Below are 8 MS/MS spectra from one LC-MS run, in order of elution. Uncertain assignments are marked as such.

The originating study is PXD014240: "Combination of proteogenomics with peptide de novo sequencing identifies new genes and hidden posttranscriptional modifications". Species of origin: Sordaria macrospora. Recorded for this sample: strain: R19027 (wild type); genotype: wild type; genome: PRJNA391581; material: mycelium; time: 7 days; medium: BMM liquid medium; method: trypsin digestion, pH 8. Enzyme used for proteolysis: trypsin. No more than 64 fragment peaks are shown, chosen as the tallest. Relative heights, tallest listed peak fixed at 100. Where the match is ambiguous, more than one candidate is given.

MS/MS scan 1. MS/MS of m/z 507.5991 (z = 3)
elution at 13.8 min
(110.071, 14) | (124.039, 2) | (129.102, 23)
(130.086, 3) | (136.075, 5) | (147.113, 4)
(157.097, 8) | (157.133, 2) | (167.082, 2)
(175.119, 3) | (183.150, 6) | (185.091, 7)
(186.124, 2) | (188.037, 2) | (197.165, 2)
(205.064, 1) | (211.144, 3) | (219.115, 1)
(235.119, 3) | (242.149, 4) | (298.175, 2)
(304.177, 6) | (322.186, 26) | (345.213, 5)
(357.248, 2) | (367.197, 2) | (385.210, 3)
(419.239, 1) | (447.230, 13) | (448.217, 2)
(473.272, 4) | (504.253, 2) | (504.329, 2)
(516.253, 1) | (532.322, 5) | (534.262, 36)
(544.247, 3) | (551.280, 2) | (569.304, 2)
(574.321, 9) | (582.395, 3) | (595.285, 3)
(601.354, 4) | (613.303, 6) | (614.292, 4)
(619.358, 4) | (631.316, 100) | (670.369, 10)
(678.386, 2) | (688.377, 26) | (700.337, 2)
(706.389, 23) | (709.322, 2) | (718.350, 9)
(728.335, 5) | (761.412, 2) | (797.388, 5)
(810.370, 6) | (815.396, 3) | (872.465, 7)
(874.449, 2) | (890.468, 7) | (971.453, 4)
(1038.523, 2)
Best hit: ALHPISSPSPSGQSR
Reliability: confident, 99%
Mods: none
Specificity: one end was not made by the enzyme
Assigned peaks: 175.119 y1 | 447.230 y4 | 534.262 y5 | 631.316 y6 | 718.350 y7 | 815.396 y8 | 322.186 b3 | 419.239 b4 | 532.322 b5 | 619.358 b6 | 706.389 b7 | 890.468 b9 | 516.253 y5-H2O | 613.303 y6-H2O | 614.292 y6-NH3 | 700.337 y7-H2O | 797.388 y8-H2O | 971.453 y10-H2O | 304.177 b3-H2O | 688.377 b7-H2O | 872.465 b9-H2O | 157.133 a2 | 504.329 a5 | 157.097 int SP-CO | 167.082 int SP-H2O | 183.150 int PI-CO | 185.091 int SP | 211.144 int PI | 235.119 int HP | 298.175 int PIS | 385.210 int PISS | 110.071 imm(H)

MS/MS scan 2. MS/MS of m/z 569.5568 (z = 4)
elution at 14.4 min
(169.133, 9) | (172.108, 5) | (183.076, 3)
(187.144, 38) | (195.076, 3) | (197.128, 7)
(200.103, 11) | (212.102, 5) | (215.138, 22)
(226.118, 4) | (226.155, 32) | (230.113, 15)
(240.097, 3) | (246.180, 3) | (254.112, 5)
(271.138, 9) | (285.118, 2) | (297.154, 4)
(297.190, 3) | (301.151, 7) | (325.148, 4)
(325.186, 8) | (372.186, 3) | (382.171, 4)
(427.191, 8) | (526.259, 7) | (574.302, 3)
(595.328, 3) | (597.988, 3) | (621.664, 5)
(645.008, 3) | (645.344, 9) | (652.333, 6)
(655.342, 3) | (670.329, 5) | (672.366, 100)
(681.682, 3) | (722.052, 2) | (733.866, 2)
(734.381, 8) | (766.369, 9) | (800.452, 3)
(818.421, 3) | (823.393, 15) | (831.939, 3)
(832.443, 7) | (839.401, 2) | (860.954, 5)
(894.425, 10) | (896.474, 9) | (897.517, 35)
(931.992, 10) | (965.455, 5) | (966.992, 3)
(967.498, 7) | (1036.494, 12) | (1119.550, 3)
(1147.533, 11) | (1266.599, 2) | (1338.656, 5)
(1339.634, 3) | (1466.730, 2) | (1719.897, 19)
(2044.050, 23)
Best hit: LTQAAAGPVKAD(-h2o)GSEPKPSNQVK
Reliability: doubtful, 30%
Close rivals: LTQAAAGPVKADGS(-h2o)EPKPSNQVK - doubtful, 5%
Assigned peaks under the best match: 246.180 y2 | 672.366 y6 | 800.452 y7 | 897.517 y8 | 1338.656 y13 | 831.939 y16^2 | 1719.897 y17 | 645.008 y20^3 | 215.138 b2 | 655.342 y6-NH3 | 2044.050 y21-NH3 | 197.128 b2-H2O | 325.186 b3-H2O | 187.144 a2 | 172.108 int QA-CO | 200.103 int QA | 212.102 int TQ-H2O | 226.118 int AGP | 226.155 int PK | 230.113 int TQ | 271.138 int QAA | 297.154 int KAD(-h2o) | 301.151 int TQA | 372.186 int TQAA | 427.191 int PSNQ | 526.259 int PSNQV

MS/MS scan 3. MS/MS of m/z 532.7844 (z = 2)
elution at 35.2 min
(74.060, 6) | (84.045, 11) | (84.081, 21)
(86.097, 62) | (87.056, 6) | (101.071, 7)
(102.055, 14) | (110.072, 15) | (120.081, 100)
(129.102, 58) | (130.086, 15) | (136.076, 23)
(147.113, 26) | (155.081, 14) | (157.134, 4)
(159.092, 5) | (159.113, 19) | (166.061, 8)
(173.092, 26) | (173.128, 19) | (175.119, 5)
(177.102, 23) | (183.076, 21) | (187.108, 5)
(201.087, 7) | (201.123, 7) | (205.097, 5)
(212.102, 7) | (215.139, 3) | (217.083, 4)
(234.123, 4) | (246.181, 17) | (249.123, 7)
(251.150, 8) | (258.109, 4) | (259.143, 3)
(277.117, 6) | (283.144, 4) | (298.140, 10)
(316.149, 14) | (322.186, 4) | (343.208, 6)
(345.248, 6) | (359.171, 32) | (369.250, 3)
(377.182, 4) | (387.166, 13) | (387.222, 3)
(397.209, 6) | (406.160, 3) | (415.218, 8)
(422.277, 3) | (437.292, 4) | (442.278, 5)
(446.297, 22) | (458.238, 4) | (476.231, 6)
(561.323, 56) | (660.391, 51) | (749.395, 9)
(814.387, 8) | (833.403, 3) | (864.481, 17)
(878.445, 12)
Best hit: EAGFVN(deam)TVVK
Reliability: confident, 99%
Mods: deamidation on N6
Assigned peaks: 147.113 y1 | 246.181 y2 | 345.248 y3 | 446.297 y4 | 561.323 y5 | 660.391 y6 | 864.481 y8 | 201.087 b2 | 258.109 b3 | 129.102 y1-H2O | 130.086 y1-NH3 | 322.186 y6-NH3^2 | 183.076 b2-H2O | 387.166 b4-H2O | 102.055 a1 | 173.092 a2 | 173.128 int TV-CO | 177.102 int GF-CO | 201.123 int TV | 205.097 int GF | 217.083 int N(deam)T | 298.140 int VN(deam)T-H2O | 316.149 int VN(deam)T | 415.218 int VN(deam)TV | 74.060 imm(T) | 84.045 imm(E-H2O) | 84.081 imm(K-NH3) | 120.081 imm(F)

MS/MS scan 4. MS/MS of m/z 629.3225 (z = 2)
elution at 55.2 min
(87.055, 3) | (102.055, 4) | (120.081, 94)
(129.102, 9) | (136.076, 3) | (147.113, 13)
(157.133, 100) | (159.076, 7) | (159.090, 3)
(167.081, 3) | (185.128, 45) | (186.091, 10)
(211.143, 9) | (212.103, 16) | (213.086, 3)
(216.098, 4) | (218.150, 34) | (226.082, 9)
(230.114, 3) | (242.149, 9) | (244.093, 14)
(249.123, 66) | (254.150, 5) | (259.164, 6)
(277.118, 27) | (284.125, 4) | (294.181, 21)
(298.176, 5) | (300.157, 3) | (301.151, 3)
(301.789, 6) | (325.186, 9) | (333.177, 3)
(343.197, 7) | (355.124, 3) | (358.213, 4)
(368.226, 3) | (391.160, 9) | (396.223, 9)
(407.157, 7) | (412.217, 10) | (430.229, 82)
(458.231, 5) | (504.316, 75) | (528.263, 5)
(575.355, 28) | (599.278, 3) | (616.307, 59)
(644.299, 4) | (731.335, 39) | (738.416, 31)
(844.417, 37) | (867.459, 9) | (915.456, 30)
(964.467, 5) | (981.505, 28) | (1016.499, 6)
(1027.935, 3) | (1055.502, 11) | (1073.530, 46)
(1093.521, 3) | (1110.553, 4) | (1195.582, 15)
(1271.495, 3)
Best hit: ALGTALDWPDAK
Reliability: fairly confident, 90%
Mods: none
Specificity: one end was not made by the enzyme
Assigned peaks: 147.113 y1 | 218.150 y2 | 333.177 y3 | 430.229 y4 | 616.307 y5 | 731.335 y6 | 844.417 y7 | 915.456 y8 | 458.231 y8^2 | 1016.499 y9 | 1073.530 y10 | 185.128 b2 | 242.149 b3 | 343.197 b4 | 129.102 y1-H2O | 412.217 y4-H2O | 599.278 y5-NH3 | 528.263 y10-H2O^2 | 325.186 b4-H2O | 396.223 b5-H2O | 1093.521 b11-H2O | 157.133 a2 | 159.076 int GT | 212.103 int GTA-H2O | 213.086 int PD | 230.114 int GTA | 284.125 int PDA | 300.157 int ALD | 159.090 imm(W)

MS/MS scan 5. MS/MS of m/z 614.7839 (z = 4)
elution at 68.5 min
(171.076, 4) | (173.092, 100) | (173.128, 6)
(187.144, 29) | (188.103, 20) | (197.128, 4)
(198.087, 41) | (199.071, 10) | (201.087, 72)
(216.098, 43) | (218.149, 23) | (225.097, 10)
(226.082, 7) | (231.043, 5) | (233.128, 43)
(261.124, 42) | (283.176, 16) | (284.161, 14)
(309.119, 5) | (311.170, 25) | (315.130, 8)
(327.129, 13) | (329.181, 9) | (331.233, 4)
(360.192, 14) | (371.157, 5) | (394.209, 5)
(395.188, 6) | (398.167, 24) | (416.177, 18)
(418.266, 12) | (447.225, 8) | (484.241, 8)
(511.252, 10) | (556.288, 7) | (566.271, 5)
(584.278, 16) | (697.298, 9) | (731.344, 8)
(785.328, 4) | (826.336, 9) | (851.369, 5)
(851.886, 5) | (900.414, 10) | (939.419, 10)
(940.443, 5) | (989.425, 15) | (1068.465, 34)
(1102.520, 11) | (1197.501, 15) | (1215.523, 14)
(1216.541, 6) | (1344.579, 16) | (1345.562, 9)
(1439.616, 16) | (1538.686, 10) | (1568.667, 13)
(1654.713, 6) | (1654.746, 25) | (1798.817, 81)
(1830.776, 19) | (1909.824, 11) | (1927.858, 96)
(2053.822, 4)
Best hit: AENTIPYVSHFEELC(gsh)SLAK
Reliability: fairly confident, 90%
Mods: glutathionylation on C15
Assigned peaks: 218.149 y2 | 331.233 y3 | 418.266 y4 | 826.336 y5 | 939.419 y6 | 1068.465 y7 | 1197.501 y8 | 1344.579 y9 | 1568.667 y11 | 1830.776 y13 | 1927.858 y14 | 201.087 b2 | 315.130 b3 | 416.177 b4 | 1909.824 y14-H2O | 398.167 b4-H2O | 511.252 b5-H2O | 173.092 a2 | 188.103 int NT-CO | 198.087 int NT-H2O | 216.098 int NT | 225.097 int SH | 233.128 int PY-CO | 261.124 int PY | 311.170 int NTI-H2O | 329.181 int NTI | 360.192 int PYV | 447.225 int PYVS | 584.278 int PYVSH | 731.344 int PYVSHF

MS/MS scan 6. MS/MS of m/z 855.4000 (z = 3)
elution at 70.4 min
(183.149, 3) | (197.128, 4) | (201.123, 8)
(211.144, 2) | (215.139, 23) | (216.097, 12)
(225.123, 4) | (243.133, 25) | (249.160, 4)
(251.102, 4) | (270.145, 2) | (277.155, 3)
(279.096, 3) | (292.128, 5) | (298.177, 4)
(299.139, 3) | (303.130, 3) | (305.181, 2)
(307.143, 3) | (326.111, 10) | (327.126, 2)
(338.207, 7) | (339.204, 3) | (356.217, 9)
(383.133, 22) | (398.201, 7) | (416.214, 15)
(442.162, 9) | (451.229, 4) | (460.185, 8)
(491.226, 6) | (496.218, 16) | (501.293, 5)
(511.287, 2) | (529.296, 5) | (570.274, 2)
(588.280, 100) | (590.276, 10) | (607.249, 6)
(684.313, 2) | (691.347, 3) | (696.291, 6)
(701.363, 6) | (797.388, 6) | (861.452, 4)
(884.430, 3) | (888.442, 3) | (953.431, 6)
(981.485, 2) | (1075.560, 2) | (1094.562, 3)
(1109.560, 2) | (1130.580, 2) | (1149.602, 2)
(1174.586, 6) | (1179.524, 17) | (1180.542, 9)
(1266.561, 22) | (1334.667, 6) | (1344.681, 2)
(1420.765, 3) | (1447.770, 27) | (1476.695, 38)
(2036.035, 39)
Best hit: ELLYYDYQPLSPEKEAEIGC(triox)R
Reliability: fairly confident, 90%
Mods: trioxidation on C20
Assigned peaks: 326.111 y2 | 383.133 y3 | 496.218 y4 | 696.291 y6 | 953.431 y8 | 1179.524 y10 | 1266.561 y11 | 1476.695 y13 | 243.133 b2 | 356.217 b3 | 607.249 y5-H2O | 225.123 b2-H2O | 338.207 b3-H2O | 215.139 a2 | 298.177 int PLS | 339.204 int QPL | 442.162 int YYD

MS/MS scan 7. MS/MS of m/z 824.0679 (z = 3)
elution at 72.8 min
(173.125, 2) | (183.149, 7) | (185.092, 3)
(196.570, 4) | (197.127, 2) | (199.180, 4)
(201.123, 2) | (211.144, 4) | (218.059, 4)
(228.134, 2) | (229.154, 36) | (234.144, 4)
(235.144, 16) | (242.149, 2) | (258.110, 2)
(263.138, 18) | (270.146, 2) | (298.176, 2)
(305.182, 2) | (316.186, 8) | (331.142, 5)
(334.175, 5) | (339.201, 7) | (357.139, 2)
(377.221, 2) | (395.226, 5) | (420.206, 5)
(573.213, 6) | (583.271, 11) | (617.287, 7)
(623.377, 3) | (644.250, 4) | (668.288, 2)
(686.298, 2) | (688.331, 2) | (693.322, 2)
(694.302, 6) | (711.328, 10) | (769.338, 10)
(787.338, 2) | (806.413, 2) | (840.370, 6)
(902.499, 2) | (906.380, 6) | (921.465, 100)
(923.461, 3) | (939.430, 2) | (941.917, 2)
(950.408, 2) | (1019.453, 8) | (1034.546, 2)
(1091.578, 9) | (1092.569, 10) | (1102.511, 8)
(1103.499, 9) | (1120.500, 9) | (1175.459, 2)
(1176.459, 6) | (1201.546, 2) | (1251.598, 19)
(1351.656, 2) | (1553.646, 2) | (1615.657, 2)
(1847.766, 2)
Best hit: YVAPSGDTDLTVC(cam)GLPIQYDASK
Reliability: confident, 99%
Mods: carbamidomethylation on C13
Specificity: one end was not made by the enzyme
Assigned peaks: 234.144 y2 | 305.182 y3 | 420.206 y4 | 583.271 y5 | 711.328 y6 | 921.465 y8 | 1034.546 y9 | 1091.578 y10 | 1251.598 y11 | 263.138 b2 | 334.175 b3 | 906.380 b9 | 1019.453 b10 | 1120.500 b11 | 693.322 y6-H2O | 694.302 y6-NH3 | 1102.511 b11-H2O | 235.144 a2 | 183.149 int LP-CO | 185.092 int PS | 201.123 int TV | 211.144 int LP | 218.059 int C(cam)G | 242.149 int IQ | 331.142 int C(cam)GL | 339.201 int PIQ | 357.139 int PSGD | 573.213 int PSGDTD | 617.287 int PIQYD | 688.331 int PIQYDA

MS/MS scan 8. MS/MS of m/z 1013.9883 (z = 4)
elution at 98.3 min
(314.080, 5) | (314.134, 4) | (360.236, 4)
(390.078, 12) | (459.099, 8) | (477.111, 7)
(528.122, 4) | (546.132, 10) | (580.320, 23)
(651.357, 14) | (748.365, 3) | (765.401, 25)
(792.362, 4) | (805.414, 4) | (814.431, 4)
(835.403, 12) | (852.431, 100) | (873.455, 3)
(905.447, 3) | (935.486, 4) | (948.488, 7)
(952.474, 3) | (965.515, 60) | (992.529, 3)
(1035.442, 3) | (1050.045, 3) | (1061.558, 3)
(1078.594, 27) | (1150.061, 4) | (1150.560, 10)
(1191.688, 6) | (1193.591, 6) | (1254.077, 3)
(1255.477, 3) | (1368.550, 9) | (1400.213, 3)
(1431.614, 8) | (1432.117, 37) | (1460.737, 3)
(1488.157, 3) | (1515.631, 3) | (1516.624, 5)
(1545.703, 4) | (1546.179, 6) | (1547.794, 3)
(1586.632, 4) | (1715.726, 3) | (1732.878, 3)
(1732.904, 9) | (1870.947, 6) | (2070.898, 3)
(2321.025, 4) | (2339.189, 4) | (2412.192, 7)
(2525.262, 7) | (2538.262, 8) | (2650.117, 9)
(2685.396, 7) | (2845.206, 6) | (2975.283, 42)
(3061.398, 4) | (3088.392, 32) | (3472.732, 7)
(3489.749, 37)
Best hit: C(pyrocam)DMSSPTDIQHLFAQLQDLHGQSGPDILISNAGYGKR
Reliability: leaning, 70%
Assigned peaks: 360.236 y3 | 580.320 y5 | 651.357 y6 | 765.401 y7 | 852.431 y8 | 965.515 y9 | 1078.594 y10 | 1191.688 y11 | 1547.794 y15 | 1732.904 y17 | 935.486 y18^2 | 2339.189 y22 | 2538.262 y24 | 2685.396 y25 | 3489.749 y32 | 390.078 b3 | 477.111 b4 | 1255.477 b11 | 1368.550 b12 | 1515.631 b13 | 1586.632 b14 | 2070.898 b18 | 2321.025 b20 | 2650.117 b24 | 1431.614 b26^2 | 2975.283 b27 | 1488.157 b27^2 | 3088.392 b28 | 748.365 y7-NH3 | 835.403 y8-NH3 | 948.488 y9-NH3 | 1061.558 y10-NH3 | 3472.732 y32-NH3 | 459.099 b4-H2O | 546.132 b5-H2O | 2845.206 b26-NH3 | 314.134 int PTD | 1516.624 b13 iso1